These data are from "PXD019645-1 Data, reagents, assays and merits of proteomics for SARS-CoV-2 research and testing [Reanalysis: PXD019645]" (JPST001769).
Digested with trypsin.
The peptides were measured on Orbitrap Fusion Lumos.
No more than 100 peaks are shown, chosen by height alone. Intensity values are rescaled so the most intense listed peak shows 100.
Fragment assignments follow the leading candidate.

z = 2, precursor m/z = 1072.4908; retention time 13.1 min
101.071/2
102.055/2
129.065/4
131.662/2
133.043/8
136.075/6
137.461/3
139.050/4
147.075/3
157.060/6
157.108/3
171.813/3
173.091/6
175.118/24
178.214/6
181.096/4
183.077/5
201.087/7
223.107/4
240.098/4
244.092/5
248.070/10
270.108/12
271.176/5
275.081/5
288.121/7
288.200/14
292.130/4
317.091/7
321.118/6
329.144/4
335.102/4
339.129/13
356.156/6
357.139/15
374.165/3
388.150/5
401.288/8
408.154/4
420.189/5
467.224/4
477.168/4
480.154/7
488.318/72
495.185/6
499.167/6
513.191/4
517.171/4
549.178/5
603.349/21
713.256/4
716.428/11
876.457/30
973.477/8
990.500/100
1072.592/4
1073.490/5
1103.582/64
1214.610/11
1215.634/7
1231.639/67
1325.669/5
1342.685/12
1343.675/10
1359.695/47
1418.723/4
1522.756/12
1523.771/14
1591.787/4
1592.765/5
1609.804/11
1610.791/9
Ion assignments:
* 101.071 = imm Q
* 102.055 = a1
* 133.043 = imm C(cam)
* 136.075 = imm Y
* 157.108 = y1-H2O
* 173.091 = a2
* 175.118 = y1
* 183.077 = b2-H2O
* 201.087 = b2
* 248.070 = SC(+57.02) internal
* 270.108 = b3-H2O
* 271.176 = y2-NH3
* 275.081 = NC(+57.02) internal
* 288.121 = b3
* 288.200 = y2
* 292.130 = YQ internal
* 317.091 = SSC(+57.02)-H2O internal
* 335.102 = SSC(+57.02) internal
* 357.139 = b4-H2O
* 401.288 = y3
* 420.189 = YQQ internal
* 488.318 = y4
* 517.171 = b5-H2O
* 603.349 = y5
* 716.428 = y6
* 876.457 = y7
* 973.477 = y8-NH3
* 990.500 = y8
* 1103.582 = y9
* 1214.610 = y10-NH3
* 1231.639 = y10
* 1342.685 = y11-NH3
* 1359.695 = y11
* 1522.756 = y12
* 1523.771 = y12 13C
* 1591.787 = y13-H2O
* 1592.765 = y13-NH3
* 1609.804 = y13
Candidate sequences:
1) EASSC(+57.02)SYQQINC(+57.02)LDSILR (prob. 0.99)
Elemental formula: C87H142N26O33S2
Calculated monoisotopic mass: 2142.9674 Da
Precursor mass error: -0.2 ppm
Explained intensity: 79%
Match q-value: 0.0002
Order not shown by the fragments: E1-A2, S4-C5